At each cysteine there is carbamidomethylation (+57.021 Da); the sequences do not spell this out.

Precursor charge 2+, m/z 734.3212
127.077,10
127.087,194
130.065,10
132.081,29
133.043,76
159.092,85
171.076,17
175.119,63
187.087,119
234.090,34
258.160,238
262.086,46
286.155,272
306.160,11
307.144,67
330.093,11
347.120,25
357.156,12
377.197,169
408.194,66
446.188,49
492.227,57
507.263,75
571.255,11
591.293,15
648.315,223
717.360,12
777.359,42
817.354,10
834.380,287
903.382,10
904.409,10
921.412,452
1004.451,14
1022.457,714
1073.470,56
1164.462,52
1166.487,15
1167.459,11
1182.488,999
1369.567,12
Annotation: y1 +R (175.12), y2 +M (306.16), y3 +A (377.20), y4 +D (492.23), y5 +V (591.29), y6 +G (648.32), y7 +E (777.36), y8 +G (834.38), y9 +S (921.41), y10 +T (1022.46), y11 +C (1182.49), b2 +VW (286.16), b3 +C (446.19), y8-NH3 (817.35), y10-H2O (1004.45), a2 (258.16), int. CT-CO (234.09), int. CT (262.09), int. WC (347.12), imm(C(cam)) (133.04), imm(W) (159.09)
Best hit: VWCTSGEGVDAMR
Reliability: near certain, 99%
Elemental formula: C60H94N18O21S2 | Calculated monoisotopic mass: 1466.6282 Da | Matched intensity: 83% | Bonds covered: 11 of 12 | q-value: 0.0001 | Observed mass: 1466.628 Da | Order not shown by the fragments: V1-W2

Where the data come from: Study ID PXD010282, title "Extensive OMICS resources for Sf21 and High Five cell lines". Organisms in this study: Spodoptera frugiperda and Trichoplusia ni. Sample conditions: strain: High Five; material: cells; extract: tryptic peptides, high pH reversed-phase prefractionated; method: MaxQuant Andromeda peak list, HCD FTMS. Digest: trypsin. These are deconvoluted peaks, so an ion of higher charge, the precursor included, can appear at its 1+ m/z.